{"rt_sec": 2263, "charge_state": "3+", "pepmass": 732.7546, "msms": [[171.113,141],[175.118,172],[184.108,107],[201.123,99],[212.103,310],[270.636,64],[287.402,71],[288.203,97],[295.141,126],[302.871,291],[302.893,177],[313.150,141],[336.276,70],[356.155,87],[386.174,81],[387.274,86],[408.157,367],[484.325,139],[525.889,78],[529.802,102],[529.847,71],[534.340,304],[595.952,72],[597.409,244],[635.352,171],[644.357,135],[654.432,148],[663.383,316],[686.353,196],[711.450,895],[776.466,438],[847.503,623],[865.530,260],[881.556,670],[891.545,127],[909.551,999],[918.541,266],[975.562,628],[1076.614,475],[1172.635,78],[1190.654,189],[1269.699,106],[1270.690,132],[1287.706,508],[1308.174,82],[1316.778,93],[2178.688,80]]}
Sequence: RLTLLGGPTPNTGAALEFVLR
Assignment confidence: 0.99
Close rivals: nothing close
Molecular formula: C99H166N28O28 | Calculated mass: 2195.2426 Da | Error: -0.3 ppm | Matched intensity: 80% | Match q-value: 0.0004 | Source protein: Collagen alpha-3(VI) chain (Col6a3, E9PWQ3) | Residues: 1094-1114 | Species: Mus musculus | Order not shown by the fragments: R1-L4, P8-T9
Ions assigned: 171.11 -> internal LG, 175.12 -> y(1), 184.11 -> internal PN-CO, 212.10 -> internal PN, 288.20 -> y(2), 295.14 -> internal TPN-H2O, 313.15 -> internal TPN, 387.27 -> y(3), 484.33 -> b(4), 529.80 -> y(10)-H2O 2+, 534.34 -> y(4), 597.41 -> b(5), 635.35 -> y(12)-H2O 2+, 644.36 -> y(12) 2+, 654.43 -> b(6), 663.38 -> y(5), 711.45 -> b(7), 776.47 -> y(6), 847.50 -> y(7), 881.56 -> a(9), 891.55 -> b(9)-H2O, 909.55 -> b(9), 918.54 -> y(8), 975.56 -> y(9), 1076.61 -> y(10), 1172.64 -> y(11)-H2O, 1190.65 -> y(11), 1269.70 -> y(12)-H2O, 1270.69 -> y(12)-NH3, 1287.71 -> y(12)

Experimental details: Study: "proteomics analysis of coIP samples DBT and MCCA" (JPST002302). Organism of origin: Mus musculus. Sample details: treatment: IgG control pull-down. Enzyme used for proteolysis: trypsin. Spectra were acquired by HCD fragmentation; the instrument was Q Exactive.